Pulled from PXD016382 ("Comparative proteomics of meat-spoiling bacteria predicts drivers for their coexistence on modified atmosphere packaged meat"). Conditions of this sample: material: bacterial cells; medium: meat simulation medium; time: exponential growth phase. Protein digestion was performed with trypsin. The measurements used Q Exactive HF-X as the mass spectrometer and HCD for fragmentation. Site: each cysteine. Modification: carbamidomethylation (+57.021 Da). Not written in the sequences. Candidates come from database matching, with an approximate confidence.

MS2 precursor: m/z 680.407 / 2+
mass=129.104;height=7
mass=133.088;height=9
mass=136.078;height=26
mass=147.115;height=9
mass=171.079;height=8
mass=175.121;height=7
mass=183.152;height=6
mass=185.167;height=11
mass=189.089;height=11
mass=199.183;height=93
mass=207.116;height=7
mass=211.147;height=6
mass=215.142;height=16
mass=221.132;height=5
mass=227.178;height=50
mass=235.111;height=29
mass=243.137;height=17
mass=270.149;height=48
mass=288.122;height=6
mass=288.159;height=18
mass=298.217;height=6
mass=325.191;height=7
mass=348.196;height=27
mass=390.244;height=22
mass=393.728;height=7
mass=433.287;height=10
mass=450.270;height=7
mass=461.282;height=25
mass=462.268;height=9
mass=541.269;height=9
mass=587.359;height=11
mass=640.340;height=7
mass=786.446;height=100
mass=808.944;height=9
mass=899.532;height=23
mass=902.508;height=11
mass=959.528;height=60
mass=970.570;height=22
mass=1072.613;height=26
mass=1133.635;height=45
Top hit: LIYALPNLSEVK, probable, 90%
Formula: C64H106N14O18
Theoretical neutral mass: 1358.7810 Da
Intensity explained: 65%
Cleavages seen: 5 of 11
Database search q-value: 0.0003
Observed mass: 1358.799 Da
Residues the ladder does not order: P6-V11
What each peak is: 129.104: y1-H2O, 136.078: Imm-Y, 147.115: y1, 183.152: internal-LP-CO, 199.183: a2, 207.116: internal-YA-CO, 211.147: internal-LP, 227.178: b2, 235.111: internal-YA, 325.191: internal-LPN, 348.196: internal-IYA, 390.244: b3, 393.728: y7++, 433.287: a4, 450.270: y8++, 461.282: b4, 541.269: internal-PNLSE, 640.340: internal-PNLSEV, 786.446: y7, 899.532: y8, 970.570: y9, 1133.635: y10